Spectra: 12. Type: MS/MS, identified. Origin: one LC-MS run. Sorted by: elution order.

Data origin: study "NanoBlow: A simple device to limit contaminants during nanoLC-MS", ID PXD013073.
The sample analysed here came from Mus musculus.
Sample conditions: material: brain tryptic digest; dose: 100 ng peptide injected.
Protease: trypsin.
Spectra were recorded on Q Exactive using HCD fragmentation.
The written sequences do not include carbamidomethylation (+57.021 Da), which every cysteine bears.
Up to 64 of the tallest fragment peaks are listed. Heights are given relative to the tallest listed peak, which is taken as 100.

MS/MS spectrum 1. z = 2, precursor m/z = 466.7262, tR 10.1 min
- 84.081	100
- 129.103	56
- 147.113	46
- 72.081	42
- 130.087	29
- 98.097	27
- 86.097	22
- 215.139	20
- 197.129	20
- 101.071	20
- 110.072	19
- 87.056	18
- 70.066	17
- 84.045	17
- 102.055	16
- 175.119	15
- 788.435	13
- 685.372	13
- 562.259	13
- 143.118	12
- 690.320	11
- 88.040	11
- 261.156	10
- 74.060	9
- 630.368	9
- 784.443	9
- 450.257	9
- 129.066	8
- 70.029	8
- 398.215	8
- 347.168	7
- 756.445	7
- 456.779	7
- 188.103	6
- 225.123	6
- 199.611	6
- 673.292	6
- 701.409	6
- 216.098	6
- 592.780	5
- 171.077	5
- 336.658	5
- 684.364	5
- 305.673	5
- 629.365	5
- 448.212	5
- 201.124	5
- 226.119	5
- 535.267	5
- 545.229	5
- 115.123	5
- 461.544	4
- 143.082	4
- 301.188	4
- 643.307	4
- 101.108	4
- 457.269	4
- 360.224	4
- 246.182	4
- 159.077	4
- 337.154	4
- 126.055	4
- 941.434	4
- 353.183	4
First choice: EIQNTGDR
Confidence: 0.99
Matched intensity: 28%
Protein match: Plectin (Plec, Q9QXS1)
Stretches of unproven order: E1-I2
Interpreted peaks: 175.119 (y1), 347.168 (y3), 448.212 (y4), 562.259 (y5), 690.320 (y6), 643.307 (b6), 216.098 (y4-NH3 2+), 545.229 (y5-NH3), 673.292 (y6-NH3), 336.658 (y6-H2O 2+), 225.123 (b2-H2O), 353.183 (b3-H2O), 102.055 (a1), 215.139 (a2), 74.060 (immonium T), 84.045 (immonium E-H2O), 86.097 (immonium L/I), 87.056 (immonium N), 88.040 (immonium D), 101.071 (immonium Q)

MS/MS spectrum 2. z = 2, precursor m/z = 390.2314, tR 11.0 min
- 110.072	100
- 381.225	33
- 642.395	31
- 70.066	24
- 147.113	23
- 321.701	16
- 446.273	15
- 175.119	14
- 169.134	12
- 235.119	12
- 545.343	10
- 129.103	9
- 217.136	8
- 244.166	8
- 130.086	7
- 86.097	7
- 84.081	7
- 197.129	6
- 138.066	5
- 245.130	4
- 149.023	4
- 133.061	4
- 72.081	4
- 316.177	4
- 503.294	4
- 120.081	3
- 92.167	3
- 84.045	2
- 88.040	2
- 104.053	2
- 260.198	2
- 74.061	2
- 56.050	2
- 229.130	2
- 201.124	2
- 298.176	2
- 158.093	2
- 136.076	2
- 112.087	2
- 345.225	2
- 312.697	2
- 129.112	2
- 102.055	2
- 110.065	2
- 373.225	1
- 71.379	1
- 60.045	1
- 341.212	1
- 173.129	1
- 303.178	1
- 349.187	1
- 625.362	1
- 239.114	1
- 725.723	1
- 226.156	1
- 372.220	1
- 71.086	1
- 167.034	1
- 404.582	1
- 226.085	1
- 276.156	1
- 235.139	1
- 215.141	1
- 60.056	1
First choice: HPVTVAR
Confidence: 0.99
Matched intensity: 68%
Protein match: Versican core protein (Vcan, Q62059)
Stretches of unproven order: V5-A6
Interpreted peaks: 175.119 (y1), 345.225 (y3), 446.273 (y4), 545.343 (y5), 642.395 (y6), 321.701 (y6 2+), 235.119 (b2), 303.178 (b6 2+), 158.093 (y1-NH3), 229.130 (y2-NH3), 312.697 (y6-H2O 2+), 316.177 (b3-H2O), 381.225 (parent-H2O 2+), 169.134 (int. PV-CO), 173.129 (int. VT-CO), 197.129 (int. PV), 201.124 (int. VT), 298.176 (int. PVT), 70.066 (immonium P), 72.081 (immonium V), 74.061 (immonium T), 110.072 (immonium H), 112.087 (immonium R-NH3)

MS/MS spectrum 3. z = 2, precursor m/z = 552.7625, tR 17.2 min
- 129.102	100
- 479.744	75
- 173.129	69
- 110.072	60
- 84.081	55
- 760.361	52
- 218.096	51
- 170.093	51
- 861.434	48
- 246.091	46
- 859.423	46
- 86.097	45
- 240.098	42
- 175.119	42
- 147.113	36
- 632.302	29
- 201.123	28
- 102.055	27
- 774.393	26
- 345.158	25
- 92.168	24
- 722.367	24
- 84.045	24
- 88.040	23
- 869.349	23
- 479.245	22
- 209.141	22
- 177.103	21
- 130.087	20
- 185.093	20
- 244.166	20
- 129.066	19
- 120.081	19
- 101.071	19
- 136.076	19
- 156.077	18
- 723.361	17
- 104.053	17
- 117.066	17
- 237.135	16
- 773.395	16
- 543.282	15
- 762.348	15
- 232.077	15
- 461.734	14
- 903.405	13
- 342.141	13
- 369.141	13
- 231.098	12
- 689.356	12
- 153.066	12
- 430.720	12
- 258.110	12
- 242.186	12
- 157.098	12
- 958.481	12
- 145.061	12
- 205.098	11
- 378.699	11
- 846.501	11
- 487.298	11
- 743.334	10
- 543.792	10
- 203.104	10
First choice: NMVQAEQER
Confidence: 0.99
Matched intensity: 24%
Protein match: Huntingtin (Htt, P42859)
Stretches of unproven order: N1-M2, A5-E8
Interpreted peaks: 175.119 (y1), 632.302 (y5), 760.361 (y6), 859.423 (y7), 246.091 (b2), 345.158 (b3), 743.334 (y6-NH3), 218.096 (a2), 84.045 (immonium E-H2O), 101.071 (immonium Q), 102.055 (immonium E), 104.053 (immonium M)

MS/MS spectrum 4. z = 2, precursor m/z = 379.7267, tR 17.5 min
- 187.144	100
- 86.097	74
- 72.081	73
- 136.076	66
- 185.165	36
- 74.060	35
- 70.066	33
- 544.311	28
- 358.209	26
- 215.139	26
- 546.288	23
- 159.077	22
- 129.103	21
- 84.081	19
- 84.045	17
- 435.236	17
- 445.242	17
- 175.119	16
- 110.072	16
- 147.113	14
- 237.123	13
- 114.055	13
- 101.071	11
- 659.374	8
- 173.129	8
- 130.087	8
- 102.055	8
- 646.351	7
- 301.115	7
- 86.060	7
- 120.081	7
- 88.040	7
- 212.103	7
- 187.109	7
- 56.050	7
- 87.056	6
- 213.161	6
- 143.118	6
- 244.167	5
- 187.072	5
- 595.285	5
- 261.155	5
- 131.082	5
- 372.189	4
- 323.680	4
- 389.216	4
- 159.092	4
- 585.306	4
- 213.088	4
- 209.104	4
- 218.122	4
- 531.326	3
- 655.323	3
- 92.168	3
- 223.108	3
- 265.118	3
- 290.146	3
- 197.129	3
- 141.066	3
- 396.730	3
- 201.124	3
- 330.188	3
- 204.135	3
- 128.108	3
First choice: TLVSPNK
Confidence: 0.98
Matched intensity: 59%
Protein match: Breast carcinoma-amplified sequence 1 homolog (Bcas1, Q80YN3)
Stretches of unproven order: T1-L2
Interpreted peaks: 147.113 (y1), 261.155 (y2), 358.209 (y3), 445.242 (y4), 544.311 (y5), 215.139 (b2), 129.103 (y1-H2O), 130.087 (y1-NH3), 197.129 (b2-H2O), 74.060 (a1), 187.144 (a2), 185.165 (int. LV-CO), 187.109 (int. VS), 212.103 (int. PN), 213.161 (int. LV), 70.066 (immonium P), 72.081 (immonium V), 84.081 (immonium K-NH3), 86.097 (immonium L/I), 87.056 (immonium N)

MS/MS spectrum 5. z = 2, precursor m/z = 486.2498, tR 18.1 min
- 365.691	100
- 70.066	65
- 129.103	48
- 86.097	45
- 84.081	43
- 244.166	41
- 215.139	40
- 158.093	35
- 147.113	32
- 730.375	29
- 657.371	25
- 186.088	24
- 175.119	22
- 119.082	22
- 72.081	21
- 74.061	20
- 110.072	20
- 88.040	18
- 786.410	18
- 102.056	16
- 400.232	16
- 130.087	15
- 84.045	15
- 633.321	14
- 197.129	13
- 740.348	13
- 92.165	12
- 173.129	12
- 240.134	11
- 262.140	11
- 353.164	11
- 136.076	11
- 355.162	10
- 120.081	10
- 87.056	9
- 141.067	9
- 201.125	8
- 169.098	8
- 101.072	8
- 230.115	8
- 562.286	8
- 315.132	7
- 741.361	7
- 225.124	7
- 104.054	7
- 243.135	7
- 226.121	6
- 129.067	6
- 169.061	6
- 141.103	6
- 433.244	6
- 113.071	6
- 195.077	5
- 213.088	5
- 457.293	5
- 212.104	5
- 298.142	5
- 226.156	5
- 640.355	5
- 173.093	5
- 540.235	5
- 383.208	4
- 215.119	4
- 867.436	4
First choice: NAEGSLPQR
Confidence: 0.95
Matched intensity: 30%
Protein match: Guanylate cyclase soluble subunit alpha-1 (Gucy1a1, Q9ERL9)
Stretches of unproven order: N1-A2, G4-L6, P7-Q8
Interpreted peaks: 175.119 (y1), 400.232 (y3), 657.371 (y6), 786.410 (y7), 186.088 (b2), 315.132 (b3), 383.208 (y3-NH3), 169.061 (b2-NH3), 87.056 (a1), 158.093 (a2), 70.066 (immonium P), 84.045 (immonium E-H2O), 86.097 (immonium L/I), 101.072 (immonium Q), 102.056 (immonium E)

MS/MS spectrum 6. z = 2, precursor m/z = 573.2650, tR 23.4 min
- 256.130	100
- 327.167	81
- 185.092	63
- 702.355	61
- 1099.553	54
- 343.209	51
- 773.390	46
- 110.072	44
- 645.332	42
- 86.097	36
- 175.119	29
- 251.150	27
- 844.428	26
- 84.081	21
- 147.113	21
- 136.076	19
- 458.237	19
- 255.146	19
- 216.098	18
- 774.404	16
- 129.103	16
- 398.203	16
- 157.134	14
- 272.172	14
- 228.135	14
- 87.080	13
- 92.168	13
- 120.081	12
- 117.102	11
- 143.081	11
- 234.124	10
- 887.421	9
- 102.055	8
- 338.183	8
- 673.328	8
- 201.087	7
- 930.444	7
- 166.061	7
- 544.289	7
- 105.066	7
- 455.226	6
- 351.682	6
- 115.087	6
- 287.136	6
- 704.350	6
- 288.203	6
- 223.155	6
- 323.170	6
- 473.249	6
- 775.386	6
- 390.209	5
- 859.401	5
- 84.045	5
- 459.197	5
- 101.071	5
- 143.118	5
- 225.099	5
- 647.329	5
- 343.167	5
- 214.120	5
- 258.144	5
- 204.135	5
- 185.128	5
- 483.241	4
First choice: SQAWAEGGSPR
Confidence: 0.90
Matched intensity: 11%
Protein match: Junction-mediating and -regulatory protein (Jmy, Q9QXM1)
Stretches of unproven order: S1-Q2, A5-E6, G7-S9
Interpreted peaks: 175.119 (y1), 272.172 (y2), 473.249 (y5), 673.328 (y7), 859.401 (y8), 930.444 (y9), 216.098 (b2), 287.136 (b3), 255.146 (y2-NH3), 84.045 (immonium E-H2O), 101.071 (immonium Q), 102.055 (immonium E)

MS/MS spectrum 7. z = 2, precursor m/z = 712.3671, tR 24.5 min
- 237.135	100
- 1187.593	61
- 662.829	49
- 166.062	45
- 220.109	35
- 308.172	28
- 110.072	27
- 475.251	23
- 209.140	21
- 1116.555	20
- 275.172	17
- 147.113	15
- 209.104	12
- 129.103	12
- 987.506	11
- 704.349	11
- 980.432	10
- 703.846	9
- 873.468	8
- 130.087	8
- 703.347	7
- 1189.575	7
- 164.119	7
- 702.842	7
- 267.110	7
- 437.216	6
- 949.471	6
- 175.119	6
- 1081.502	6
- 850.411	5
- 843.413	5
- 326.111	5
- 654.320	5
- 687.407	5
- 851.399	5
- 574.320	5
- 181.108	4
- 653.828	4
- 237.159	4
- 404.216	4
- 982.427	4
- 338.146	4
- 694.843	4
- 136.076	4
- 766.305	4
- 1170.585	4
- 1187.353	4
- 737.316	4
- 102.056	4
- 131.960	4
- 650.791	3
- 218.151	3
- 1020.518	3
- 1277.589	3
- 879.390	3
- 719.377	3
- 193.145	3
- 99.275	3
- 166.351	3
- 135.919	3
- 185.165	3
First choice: VHAENGELVAEGAK
Confidence: 0.99
Matched intensity: 71%
Protein match: Dihydropyrimidinase-related protein 5 (Dpysl5, Q9EQF6)
Stretches of unproven order: G6-E7
Interpreted peaks: 147.113 (y1), 218.151 (y2), 275.172 (y3), 404.216 (y4), 475.251 (y5), 574.320 (y6), 687.407 (y7), 873.468 (y9), 987.506 (y10), 1116.555 (y11), 1187.593 (y12), 662.829 (y13 2+), 237.135 (b2), 308.172 (b3), 437.216 (b4), 737.316 (b7), 850.411 (b8), 949.471 (b9), 1020.518 (b10), 129.103 (y1-H2O), 130.087 (y1-NH3), 653.828 (y13-H2O 2+), 654.320 (y13-NH3 2+), 209.140 (a2), 703.347 (parent-H2O 2+), 703.846 (parent-NH3 2+), 181.108 (int. HA-CO), 209.104 (int. HA), 338.146 (int. HAE), 102.056 (immonium E), 110.072 (immonium H), 704.349 (parent-NH3 2+ iso1)

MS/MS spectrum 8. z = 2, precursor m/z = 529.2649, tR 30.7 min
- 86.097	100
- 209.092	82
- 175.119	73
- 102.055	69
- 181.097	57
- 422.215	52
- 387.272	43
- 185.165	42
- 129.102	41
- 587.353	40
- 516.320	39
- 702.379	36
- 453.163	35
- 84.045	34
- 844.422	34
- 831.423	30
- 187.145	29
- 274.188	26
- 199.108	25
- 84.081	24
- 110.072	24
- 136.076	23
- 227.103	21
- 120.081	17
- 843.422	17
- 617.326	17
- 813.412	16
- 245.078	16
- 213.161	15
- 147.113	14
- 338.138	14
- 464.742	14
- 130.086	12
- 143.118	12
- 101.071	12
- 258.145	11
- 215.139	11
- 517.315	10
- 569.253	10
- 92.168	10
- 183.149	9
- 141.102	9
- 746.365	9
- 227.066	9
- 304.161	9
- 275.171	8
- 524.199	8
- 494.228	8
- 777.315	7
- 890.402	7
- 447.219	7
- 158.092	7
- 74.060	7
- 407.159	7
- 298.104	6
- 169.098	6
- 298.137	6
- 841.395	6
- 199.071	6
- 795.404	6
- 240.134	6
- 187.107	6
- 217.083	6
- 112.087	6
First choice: EPEDAELVR
Confidence: 0.99
Matched intensity: 59%
Protein match: A-kinase anchor protein 7 isoform alpha (Akap7, O55074)
Stretches of unproven order: none
Interpreted peaks: 175.119 (y1), 274.188 (y2), 387.272 (y3), 516.320 (y4), 587.353 (y5), 702.379 (y6), 831.423 (y7), 464.742 (y8 2+), 227.103 (b2), 158.092 (y1-NH3), 813.412 (y7-H2O), 209.092 (b2-H2O), 338.138 (b3-H2O), 453.163 (b4-H2O), 524.199 (b5-H2O), 102.055 (a1), 199.108 (a2), 185.165 (int. LV-CO), 213.161 (int. LV), 217.083 (int. ED-CO), 227.066 (int. ED-H2O), 245.078 (int. ED), 84.045 (immonium E-H2O), 86.097 (immonium L/I), 112.087 (immonium R-NH3)

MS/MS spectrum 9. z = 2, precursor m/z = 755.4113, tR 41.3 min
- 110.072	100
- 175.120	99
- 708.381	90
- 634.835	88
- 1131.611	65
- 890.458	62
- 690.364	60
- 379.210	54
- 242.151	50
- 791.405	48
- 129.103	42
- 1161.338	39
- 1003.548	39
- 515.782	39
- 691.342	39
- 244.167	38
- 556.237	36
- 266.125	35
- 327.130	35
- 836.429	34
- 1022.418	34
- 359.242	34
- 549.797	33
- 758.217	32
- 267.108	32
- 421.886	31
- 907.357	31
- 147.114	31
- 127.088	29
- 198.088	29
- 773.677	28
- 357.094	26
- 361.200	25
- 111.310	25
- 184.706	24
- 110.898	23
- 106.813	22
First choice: LQHQLVSTEDALR
Confidence: 0.99
Matched intensity: 41%
Stretches of unproven order: L1-Q2, V6-D10, A11-L12
Interpreted peaks: 175.120 (y1), 359.242 (y3), 890.458 (y8), 1003.548 (y9), 1131.611 (y10), 634.835 (y11 2+), 242.151 (b2), 379.210 (b3), 361.200 (b3-H2O), 266.125 (int. QH), 110.072 (immonium H)

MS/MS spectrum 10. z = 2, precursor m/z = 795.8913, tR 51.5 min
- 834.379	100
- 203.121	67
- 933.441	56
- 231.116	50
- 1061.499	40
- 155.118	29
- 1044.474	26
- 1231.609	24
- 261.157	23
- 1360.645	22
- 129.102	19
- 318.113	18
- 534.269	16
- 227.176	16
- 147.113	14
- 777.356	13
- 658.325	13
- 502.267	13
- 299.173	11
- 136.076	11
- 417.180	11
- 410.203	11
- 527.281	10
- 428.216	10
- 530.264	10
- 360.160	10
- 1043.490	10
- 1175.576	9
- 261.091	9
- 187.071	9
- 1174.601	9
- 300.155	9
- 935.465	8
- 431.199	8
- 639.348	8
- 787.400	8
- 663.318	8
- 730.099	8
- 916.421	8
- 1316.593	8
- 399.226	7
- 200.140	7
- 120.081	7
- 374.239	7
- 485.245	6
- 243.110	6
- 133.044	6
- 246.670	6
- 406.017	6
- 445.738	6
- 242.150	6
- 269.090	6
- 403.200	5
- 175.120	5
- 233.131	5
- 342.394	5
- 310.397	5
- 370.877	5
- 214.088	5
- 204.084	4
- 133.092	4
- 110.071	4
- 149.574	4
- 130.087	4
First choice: VMEGLQVGNECLNK
Confidence: 0.99
Matched intensity: 74%
Protein match: Charged multivesicular body protein 6 (Chmp6, P0C0A3)
Stretches of unproven order: V1-M2
Interpreted peaks: 147.113 (y1), 261.157 (y2), 374.239 (y3), 534.269 (y4), 663.318 (y5), 777.356 (y6), 834.379 (y7), 933.441 (y8), 1061.499 (y9), 1174.601 (y10), 1231.609 (y11), 1360.645 (y12), 231.116 (b2), 360.160 (b3), 417.180 (b4), 530.264 (b5), 658.325 (b6), 129.102 (y1-H2O), 130.087 (y1-NH3), 916.421 (y8-NH3), 1043.490 (y9-H2O), 1044.474 (y9-NH3), 203.121 (a2), 502.267 (a5), 187.071 (int. EG), 242.150 (int. LQ), 261.091 (int. ME), 299.173 (int. GLQ), 300.155 (int. EGL), 318.113 (int. MEG), 428.216 (int. EGLQ), 431.199 (int. MEGL), 133.044 (immonium C(cam))

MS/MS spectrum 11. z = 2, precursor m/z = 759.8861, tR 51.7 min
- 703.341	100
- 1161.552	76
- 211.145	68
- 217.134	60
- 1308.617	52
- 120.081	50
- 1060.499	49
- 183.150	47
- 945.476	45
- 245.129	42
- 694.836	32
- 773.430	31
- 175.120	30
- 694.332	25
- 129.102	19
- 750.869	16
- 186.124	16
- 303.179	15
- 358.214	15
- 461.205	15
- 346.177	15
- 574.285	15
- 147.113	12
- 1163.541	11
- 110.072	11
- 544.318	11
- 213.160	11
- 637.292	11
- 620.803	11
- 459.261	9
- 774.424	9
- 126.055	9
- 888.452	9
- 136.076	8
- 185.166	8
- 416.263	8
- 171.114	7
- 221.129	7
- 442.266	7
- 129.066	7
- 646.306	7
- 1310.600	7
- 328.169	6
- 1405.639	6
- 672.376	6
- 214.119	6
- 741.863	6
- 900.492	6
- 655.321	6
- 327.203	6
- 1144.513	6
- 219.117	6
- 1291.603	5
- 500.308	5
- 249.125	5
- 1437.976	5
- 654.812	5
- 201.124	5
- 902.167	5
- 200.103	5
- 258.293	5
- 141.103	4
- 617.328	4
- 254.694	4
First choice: LPFTDGDTQQLQR
Confidence: 0.99
Matched intensity: 78%
Protein match: Rap1 GTPase-activating protein 2 (Rap1gap2, Q5SVL6)
Stretches of unproven order: none
Interpreted peaks: 175.120 (y1), 303.179 (y2), 416.263 (y3), 544.318 (y4), 672.376 (y5), 773.430 (y6), 888.452 (y7), 945.476 (y8), 1060.499 (y9), 1161.552 (y10), 1308.617 (y11), 654.812 (y11 2+), 703.341 (y12 2+), 211.145 (b2), 358.214 (b3), 459.261 (b4), 574.285 (b5), 1144.513 (y10-NH3), 1291.603 (y11-NH3), 646.306 (y11-NH3 2+), 694.332 (y12-H2O 2+), 694.836 (y12-NH3 2+), 183.150 (a2), 750.869 (parent-H2O 2+), 217.134 (int. PF-CO), 221.129 (int. FT-CO), 245.129 (int. PF), 249.125 (int. FT), 328.169 (int. PFT-H2O), 346.177 (int. PFT), 461.205 (int. PFTD), 120.081 (immonium F)

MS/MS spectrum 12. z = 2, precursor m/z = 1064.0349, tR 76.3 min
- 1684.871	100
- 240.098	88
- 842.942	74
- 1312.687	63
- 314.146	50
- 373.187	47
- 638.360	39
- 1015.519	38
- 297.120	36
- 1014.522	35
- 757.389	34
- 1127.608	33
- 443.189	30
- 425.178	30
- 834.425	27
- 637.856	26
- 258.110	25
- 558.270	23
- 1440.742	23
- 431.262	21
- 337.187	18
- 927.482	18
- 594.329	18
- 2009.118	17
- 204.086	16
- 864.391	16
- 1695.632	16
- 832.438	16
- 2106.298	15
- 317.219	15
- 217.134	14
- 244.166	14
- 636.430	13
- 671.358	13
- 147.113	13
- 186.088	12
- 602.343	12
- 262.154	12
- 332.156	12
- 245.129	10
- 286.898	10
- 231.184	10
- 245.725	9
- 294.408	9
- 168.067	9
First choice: EQGQPFQGQLSGLYYNGLK
Confidence: 0.99
Matched intensity: 74%
Protein match: Neurexin-1 (Nrxn1, Q9CS84)
Stretches of unproven order: E1-Q2, G3-Q4, P5-F6, G8-Q9, G12-L13, G17-L18
Interpreted peaks: 147.113 (y1), 317.219 (y3), 431.262 (y4), 594.329 (y5), 757.389 (y6), 927.482 (y8), 1014.522 (y9), 1127.608 (y10), 1312.687 (y12), 1440.742 (y13), 1684.871 (y15), 842.942 (y15 2+), 258.110 (b2), 443.189 (b4), 834.425 (y15-NH3 2+), 240.098 (b2-H2O), 297.120 (b3-H2O), 425.178 (b4-H2O), 186.088 (int. QG), 217.134 (int. PF-CO), 245.129 (int. PF), 314.146 (int. QGQ), 373.187 (int. QPF), 558.270 (int. PFQGQ), 1015.519 (y9 iso1)